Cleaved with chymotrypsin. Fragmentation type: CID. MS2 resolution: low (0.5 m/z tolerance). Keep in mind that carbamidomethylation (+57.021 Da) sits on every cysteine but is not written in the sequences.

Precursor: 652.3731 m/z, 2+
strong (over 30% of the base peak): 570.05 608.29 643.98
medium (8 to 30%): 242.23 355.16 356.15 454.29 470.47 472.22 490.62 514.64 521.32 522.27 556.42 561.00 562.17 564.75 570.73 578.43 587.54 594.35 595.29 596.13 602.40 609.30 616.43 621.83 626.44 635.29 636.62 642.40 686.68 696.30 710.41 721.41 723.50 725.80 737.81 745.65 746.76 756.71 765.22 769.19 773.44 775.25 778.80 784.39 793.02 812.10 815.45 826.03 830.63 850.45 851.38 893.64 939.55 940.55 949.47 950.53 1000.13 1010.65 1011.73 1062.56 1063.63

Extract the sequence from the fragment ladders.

Precursor: m/z 652.3731; charge: 2+; neutral mass: 1302.732 Da.

We read the y series from the C-terminus, starting from water plus a proton (19.018):
y? 521.32: +502.30 = a gap, not read here
y? 608.29: +86.97 = S
y? 721.41: +113.12 = L/I
y? 850.45: +129.04 = E
y? 949.47: +99.02 = V
y? 1062.56: +113.09 = L/I
What is left from the last y ion to MH+: 241.18 = maybe K/Q + L/I; order not shown

Here is the b series, read from the N-terminus and starting from a proton (1.007):
b2 242.23: +241.22 = maybe K/Q + L/I; order not shown
b3 355.16: +112.93 = L/I
b4 454.29: +99.13 = V
b? 939.55: +485.26 = a gap, not read here
b? 1010.65: +71.10 = A
Delta (MH+ - H2O - last b): 275.08 = maybe C(+57.02) + D, or F + K/Q, or K/Q + M(+15.99); order not shown

From b 939.55, y 521.32 and the neutral mass: 156.12 = R

From these steps alone: [241.22 Da]LVELSRA[275.08 Da]. Mass does not tell L from I, so L stands for either.

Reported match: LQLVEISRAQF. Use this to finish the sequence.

- LQ: calculated 241.143, observed 241.22
- QF: calculated 275.127, observed 275.08
Calculated mass 1302.730 Da; observed 1302.732 Da.

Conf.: 99%
Assignments: 242.23 (b2) | 355.16 (b3) | 454.29 (b4) | 521.32 (y4) | 570.05 (b10^2) | 608.29 (y5) | 721.41 (y6) | 850.45 (y7) | 851.38 (y7+i) | 939.55 (b8) | 949.47 (y8) | 950.53 (y8+i) | 1010.65 (b9) | 1011.73 (b9+i) | 1062.56 (y9)